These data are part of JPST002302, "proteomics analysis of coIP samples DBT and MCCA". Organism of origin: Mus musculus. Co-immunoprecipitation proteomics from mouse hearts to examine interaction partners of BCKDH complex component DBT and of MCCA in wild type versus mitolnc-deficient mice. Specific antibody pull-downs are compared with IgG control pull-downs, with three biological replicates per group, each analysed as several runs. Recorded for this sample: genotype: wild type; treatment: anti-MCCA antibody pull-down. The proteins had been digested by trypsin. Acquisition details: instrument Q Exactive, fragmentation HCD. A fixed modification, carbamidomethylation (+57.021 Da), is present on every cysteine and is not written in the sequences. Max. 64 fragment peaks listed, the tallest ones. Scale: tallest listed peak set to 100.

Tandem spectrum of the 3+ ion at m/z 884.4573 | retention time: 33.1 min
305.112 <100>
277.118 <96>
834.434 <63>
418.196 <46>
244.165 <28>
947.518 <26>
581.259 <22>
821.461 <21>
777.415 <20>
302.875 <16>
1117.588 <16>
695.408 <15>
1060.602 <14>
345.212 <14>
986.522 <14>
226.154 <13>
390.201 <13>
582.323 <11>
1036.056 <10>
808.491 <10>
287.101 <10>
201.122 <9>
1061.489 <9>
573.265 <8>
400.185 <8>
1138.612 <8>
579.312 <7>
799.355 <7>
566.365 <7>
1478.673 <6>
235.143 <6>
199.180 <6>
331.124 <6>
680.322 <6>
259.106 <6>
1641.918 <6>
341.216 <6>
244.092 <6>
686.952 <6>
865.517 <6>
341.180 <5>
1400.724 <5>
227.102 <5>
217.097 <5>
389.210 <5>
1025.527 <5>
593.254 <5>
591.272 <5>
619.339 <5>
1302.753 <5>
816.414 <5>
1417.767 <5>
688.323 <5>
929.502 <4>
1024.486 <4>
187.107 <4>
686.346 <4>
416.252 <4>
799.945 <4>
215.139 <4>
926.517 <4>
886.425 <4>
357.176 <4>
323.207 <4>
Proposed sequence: [+42.0106]-DFIYVSQDPKDQLLLGPTYATPK
Estimated probability: 0.85
Other possibilities: nothing close
Formula: C123H187N27O38
Theoretical neutral mass: 2650.3530 Da
Error: -1.1 ppm
Share of listed intensity explained: 75%
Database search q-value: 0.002
Source protein: Trifunctional enzyme subunit beta, mitochondrial (Hadhb, Q99JY0)
Protein positions: 340-362
Observed mass: 2650.350 Da
Fragment assignments:
305.112 <100> = b2
277.118 <96> = a2
834.434 <63> = y8
418.196 <46> = b3
244.165 <28> = y2
947.518 <26> = y9
581.259 <22> = b4
821.461 <21> = y15++
777.415 <20> = y7
302.875 <16> = ?
1117.588 <16> = y20++
695.408 <15> = int. PKDQLL
1060.602 <14> = y10
345.212 <14> = y3
986.522 <14> = ?
226.154 <13> = y2-H2O
390.201 <13> = a3
582.323 <11> = int. PKDQL
1036.056 <10> = y19++
808.491 <10> = ?
287.101 <10> = b2-H2O
201.122 <9> = ?
1061.489 <9> = ?
573.265 <8> = ?
400.185 <8> = b3-H2O
1138.612 <8> = ?
579.312 <7> = y5
799.355 <7> = ?
566.365 <7> = ?
1478.673 <6> = b12
235.143 <6> = ?
199.180 <6> = ?
331.124 <6> = int. SQD
680.322 <6> = b5
259.106 <6> = ?
1641.918 <6> = y15
341.216 <6> = ?
244.092 <6> = int. QD
686.952 <6> = ?
865.517 <6> = ?
341.180 <5> = int. DPK
1400.724 <5> = ?
227.102 <5> = ?
217.097 <5> = ?
389.210 <5> = y7++
1025.527 <5> = ?
593.254 <5> = ?
591.272 <5> = ?
619.339 <5> = ?
1302.753 <5> = ?
816.414 <5> = ?
1417.767 <5> = ?
688.323 <5> = ?
929.502 <4> = y9-H2O
1024.486 <4> = ?
187.107 <4> = int. VS
686.346 <4> = ?
416.252 <4> = y4
799.945 <4> = ?
215.139 <4> = ?
926.517 <4> = ?
886.425 <4> = ?
357.176 <4> = int. DQL
323.207 <4> = ?